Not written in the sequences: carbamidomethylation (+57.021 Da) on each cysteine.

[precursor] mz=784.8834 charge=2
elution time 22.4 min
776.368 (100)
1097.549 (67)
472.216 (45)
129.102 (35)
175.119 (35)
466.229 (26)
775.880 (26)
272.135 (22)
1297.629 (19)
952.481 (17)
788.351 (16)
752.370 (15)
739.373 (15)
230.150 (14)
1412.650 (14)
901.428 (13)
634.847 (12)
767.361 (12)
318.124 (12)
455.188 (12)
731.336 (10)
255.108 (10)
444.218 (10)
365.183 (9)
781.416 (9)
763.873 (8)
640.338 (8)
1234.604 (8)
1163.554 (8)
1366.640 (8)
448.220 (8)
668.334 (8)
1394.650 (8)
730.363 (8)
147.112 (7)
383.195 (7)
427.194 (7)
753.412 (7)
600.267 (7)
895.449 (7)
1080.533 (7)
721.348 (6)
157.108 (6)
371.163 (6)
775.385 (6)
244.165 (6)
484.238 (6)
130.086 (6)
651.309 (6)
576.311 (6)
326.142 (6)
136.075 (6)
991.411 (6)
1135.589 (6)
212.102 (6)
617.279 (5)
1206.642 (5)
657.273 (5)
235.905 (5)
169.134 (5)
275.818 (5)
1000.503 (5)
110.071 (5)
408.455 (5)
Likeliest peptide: RDAEPVLGGGPGGACR
Certainty: high
Alternatives: none
Modifications: only the fixed ones
Elemental formula: C63H105N23O22S
Calculated monoisotopic mass: 1567.7525 Da
Mass error: -0.2 ppm
Explained intensity: 63%
Neutral mass: 1567.752 Da
Order not fixed by the main ion series: A3-E4, P11-A14
Peak labels:
| m/z | ion |
|---|---|
| 175.12 | y1 |
| 617.28 | y6 |
| 731.34 | y8 |
| 788.35 | y9 |
| 901.43 | y10 |
| 1000.50 | y11 |
| 1097.55 | y12 |
| 1297.63 | y14 |
| 1412.65 | y15 |
| 272.14 | b2 |
| 472.22 | b4 |
| 668.33 | b6 |
| 781.42 | b7 |
| 895.45 | b9 |
| 952.48 | b10 |
| 1234.60 | b14 |
| 1394.65 | b15 |
| 157.11 | y1-H2O |
| 318.12 | y2-NH3 |
| 657.27 | y7-NH3 |
| 1080.53 | y12-NH3 |
| 255.11 | b2-NH3 |
| 326.14 | b3-NH3 |
| 455.19 | b4-NH3 |
| 651.31 | b6-NH3 |
| 444.22 | a4 |
| 640.34 | a6 |
| 775.88 | precursor-H2O^2+ |
| 776.37 | precursor-NH3^2+ |
| 212.10 | int GGP |

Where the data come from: Recorded for this sample: run type: standard. The experiment used HCD for fragmentation. No biological sample was used; the peptides were synthesised.